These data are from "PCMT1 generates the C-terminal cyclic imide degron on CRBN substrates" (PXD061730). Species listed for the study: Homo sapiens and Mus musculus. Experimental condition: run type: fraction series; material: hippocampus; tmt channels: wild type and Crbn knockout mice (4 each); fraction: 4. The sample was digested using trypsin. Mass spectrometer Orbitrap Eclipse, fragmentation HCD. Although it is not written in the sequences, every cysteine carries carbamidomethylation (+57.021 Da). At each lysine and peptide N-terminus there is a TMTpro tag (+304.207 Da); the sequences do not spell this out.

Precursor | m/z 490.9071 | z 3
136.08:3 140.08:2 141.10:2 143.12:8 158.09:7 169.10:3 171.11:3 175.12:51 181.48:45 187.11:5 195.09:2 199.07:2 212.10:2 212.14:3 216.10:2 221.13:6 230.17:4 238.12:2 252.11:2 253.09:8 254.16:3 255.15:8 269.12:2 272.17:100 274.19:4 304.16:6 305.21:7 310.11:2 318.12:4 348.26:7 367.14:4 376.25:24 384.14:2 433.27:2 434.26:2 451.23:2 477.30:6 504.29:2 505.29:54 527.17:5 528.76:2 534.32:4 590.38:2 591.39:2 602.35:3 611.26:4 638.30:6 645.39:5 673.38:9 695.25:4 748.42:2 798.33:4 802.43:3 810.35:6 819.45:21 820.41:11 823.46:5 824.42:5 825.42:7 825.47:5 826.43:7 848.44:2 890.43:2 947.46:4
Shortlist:
  AEPACGGHDPR, probability 0.99
Theoretical neutral mass: 1469.7006 Da
Bonds covered: 9 of 10
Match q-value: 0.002
Protein match: 1-phosphatidylinositol 3-phosphate 5-kinase (Pikfyve, Q9Z1T6)
Residues: 113-123
Observed mass: 1469.699 Da
Order not shown by the fragments: H8-D9
Annotation: 141.10: PA-CO internal, 158.09: y1-NH3, 169.10: PA internal, 175.12: y1, 195.09: GH internal, 252.11: GGH internal, 253.09: HD internal, 254.16: y2-H2O, 255.15: y2-NH3, 272.17: y2, 305.21: cleaved tag, 310.11: GHD internal, 348.26: a1, 367.14: GGHD internal, 376.25: b1, 477.30: a2, 505.29: b2, 602.35: b3, 638.30: y6, 645.39: a4, 673.38: b4, 798.33: y7, 890.43: b6, 947.46: b7